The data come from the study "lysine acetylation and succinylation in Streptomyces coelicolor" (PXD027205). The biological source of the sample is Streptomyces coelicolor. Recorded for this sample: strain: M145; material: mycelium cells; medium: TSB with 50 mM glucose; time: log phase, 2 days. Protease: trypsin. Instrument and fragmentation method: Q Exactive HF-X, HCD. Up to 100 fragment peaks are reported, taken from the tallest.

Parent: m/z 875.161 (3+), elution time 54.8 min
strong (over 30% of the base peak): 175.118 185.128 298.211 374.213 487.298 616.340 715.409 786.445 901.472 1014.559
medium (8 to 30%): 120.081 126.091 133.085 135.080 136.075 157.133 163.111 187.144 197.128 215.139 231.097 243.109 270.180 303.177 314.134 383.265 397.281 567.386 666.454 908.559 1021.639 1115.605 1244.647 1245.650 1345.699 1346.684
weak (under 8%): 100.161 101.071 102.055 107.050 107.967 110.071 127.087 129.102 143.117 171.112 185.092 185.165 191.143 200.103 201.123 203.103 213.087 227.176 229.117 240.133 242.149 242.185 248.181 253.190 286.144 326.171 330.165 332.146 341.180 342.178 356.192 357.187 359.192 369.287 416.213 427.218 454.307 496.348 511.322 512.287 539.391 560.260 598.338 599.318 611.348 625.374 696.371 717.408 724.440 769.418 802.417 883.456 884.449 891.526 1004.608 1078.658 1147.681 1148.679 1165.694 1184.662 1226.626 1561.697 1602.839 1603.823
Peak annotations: immonium Q = 101.07, immonium E = 102.06, immonium K(ac)-NH3 = 126.09, immonium K(ac) = 143.12, a2 = 157.13, internal IG = 171.11, y1 = 175.12, b2 = 185.13, internal LT-CO = 187.14, internal LT-H2O = 197.13, internal AQ = 200.10, internal SL = 201.12, internal TE-CO = 203.10, internal TE-H2O = 213.09, internal LT = 215.14, internal LL = 227.18, internal LD = 229.12, internal TE = 231.10, internal QI = 242.15, internal VK(ac)-CO = 242.19, internal NQ = 243.11, internal VK(ac) = 270.18, b3 = 298.21, y2 = 303.18, internal TET-H2O = 314.13, internal TLD = 330.17, internal TET = 332.15, internal VNQ = 342.18, internal NQI = 356.19, y3-NH3 = 357.19, internal GSLT = 359.19, a4 = 369.29, y3 = 374.21, internal LVK(ac) = 383.27, b4 = 397.28, y4 = 487.30, internal LLVK(ac) = 496.35, b9^2 = 511.32, a5 = 539.39, b5 = 567.39, y5-NH3 = 599.32, y5 = 616.34, b6 = 666.45, y6 = 715.41, y7-NH3 = 769.42, y7 = 786.45, y8-H2O = 883.46, y8-NH3 = 884.45, b8-NH3 = 891.53, y8 = 901.47, b8 = 908.56, b9-NH3 = 1004.61, y9 = 1014.56, b9 = 1021.64, b10 = 1078.66, y10 = 1115.61, b11-H2O = 1147.68, b11-H2O 13C = 1148.68, b11 = 1165.69, y11-H2O = 1226.63, y11 = 1244.65, y11 13C = 1245.65, y12 = 1345.70, y15 = 1602.84
Call: ALLVK(ac)VNQIGSLTETLDAVELAQR
How sure: very high
Mods: acetylation on K5
Formula: C115H199N31O38
Calculated monoisotopic mass: 2622.4592 Da
Bond coverage: 21 of 23
From protein: Enolase 1 (eno1, Q9F2Q3)
Species: Streptomyces coelicolor